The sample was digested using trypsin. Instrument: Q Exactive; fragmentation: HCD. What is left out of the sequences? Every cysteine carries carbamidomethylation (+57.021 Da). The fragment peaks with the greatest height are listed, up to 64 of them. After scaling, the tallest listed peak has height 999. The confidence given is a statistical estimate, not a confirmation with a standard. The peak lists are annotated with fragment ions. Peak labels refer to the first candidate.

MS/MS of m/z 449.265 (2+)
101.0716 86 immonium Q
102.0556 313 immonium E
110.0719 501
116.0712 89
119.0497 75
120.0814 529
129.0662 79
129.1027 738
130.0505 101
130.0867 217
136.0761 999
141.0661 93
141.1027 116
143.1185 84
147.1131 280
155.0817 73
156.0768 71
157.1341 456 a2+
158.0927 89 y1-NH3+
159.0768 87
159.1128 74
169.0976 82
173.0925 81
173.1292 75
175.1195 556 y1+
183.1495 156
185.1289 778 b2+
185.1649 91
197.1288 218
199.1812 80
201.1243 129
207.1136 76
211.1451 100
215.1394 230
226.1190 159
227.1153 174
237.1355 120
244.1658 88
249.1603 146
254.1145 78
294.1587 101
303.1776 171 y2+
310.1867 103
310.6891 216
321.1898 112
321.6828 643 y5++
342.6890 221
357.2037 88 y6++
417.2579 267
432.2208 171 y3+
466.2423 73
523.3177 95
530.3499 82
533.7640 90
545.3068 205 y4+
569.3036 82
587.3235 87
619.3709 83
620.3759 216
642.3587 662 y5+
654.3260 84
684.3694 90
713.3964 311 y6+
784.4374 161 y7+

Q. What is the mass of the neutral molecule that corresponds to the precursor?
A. 896.515 Da, from (m/z − 1.00728) × 2.

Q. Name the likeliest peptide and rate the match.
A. LAAPIEQR
How sure: firm

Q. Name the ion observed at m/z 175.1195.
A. The ion observed at m/z 175.1195 is y1+. It represents the last residue (R), charge 1+.